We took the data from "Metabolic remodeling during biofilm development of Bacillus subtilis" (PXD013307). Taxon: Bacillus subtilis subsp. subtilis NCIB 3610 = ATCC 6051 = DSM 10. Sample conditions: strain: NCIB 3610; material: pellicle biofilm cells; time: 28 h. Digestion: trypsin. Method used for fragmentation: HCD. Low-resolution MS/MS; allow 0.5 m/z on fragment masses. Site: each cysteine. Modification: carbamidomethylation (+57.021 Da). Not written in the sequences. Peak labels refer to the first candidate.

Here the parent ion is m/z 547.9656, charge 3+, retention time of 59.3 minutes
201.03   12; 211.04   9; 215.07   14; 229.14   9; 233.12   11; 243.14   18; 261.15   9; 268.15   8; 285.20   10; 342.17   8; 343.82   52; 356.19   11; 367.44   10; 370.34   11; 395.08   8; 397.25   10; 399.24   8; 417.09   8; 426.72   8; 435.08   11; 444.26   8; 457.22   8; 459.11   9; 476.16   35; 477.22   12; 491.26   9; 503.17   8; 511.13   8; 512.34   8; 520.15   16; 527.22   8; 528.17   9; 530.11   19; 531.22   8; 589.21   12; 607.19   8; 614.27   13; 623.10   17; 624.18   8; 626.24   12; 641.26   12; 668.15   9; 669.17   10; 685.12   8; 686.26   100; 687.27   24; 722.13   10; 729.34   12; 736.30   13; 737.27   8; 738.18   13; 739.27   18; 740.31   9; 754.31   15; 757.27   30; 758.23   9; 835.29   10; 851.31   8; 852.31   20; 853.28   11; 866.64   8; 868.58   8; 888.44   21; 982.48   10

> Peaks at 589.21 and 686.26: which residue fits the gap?
The difference is 97.05, which corresponds to proline (P), residue mass 97.05.

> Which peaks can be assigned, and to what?
343.82  y_5 2+
457.22  b_5
459.11  y_3-NH3
476.16  y_3
477.22  y_3 iso1
511.13  b_6-NH3
527.22  b_11 2+
528.17  b_6
589.21  y_4
641.26  b_7
686.26  y_5
687.27  y_5 iso1
739.27  y_6-H2O
754.31  b_8
757.27  y_6
758.23  y_6 iso1
888.44  y_7

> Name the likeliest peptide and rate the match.
ATLNGALLMAPIWDR
Match probability: 99%

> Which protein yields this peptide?
Polyketide synthase PksN (pksN, O31782), residues 5000 to 5014.

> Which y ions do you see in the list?
y3, y4, y5, y6 and y7.